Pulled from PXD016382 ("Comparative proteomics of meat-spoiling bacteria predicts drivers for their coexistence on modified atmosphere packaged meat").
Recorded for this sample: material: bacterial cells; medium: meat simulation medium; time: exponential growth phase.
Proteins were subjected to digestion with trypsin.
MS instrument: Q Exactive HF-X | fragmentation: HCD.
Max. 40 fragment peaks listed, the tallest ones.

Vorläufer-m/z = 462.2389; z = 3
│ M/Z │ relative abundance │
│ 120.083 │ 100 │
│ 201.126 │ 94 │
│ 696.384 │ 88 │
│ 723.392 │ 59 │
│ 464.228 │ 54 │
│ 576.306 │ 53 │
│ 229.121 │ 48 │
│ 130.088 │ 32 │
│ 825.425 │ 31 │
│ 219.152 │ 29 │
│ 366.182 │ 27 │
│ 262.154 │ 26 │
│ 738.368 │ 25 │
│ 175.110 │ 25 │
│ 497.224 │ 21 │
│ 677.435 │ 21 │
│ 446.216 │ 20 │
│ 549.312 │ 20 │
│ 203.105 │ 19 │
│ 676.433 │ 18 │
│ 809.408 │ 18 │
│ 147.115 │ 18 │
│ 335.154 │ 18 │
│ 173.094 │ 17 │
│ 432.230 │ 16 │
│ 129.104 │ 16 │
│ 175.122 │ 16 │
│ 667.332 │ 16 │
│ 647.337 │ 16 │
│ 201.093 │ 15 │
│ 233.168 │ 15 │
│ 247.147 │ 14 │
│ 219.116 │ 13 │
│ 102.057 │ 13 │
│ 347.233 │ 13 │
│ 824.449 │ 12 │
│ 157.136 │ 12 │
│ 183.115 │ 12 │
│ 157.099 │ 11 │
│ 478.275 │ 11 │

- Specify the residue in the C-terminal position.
  It is arginine (R).

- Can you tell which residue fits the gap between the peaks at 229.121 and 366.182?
  The gap equals 137.061 and corresponds to histidine (H), which has a residue mass of 137.059.

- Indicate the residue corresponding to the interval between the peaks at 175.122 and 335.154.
  The gap is 160.032, which matches cysteine (C) with carbamidomethylation, residue mass 160.031.

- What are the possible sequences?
  DLHMIGAAIQC(cam)R, probability 0.99

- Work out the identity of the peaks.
  a(2) (201.13); b(2) (229.12); b(3) (366.18); b(7) (738.37); b(4) (497.22); b(8) (809.41); y(2) (335.15); y(1) (175.12); b(6) (667.33); y(5) (647.34)
Likely also present: VEFAMTVK, 2+, precursor 462.75. Ions: y(1) (147.12); y(3) (347.23); y(4) (478.28); y(5) (549.31); y(6) (696.38); y(7) (825.43)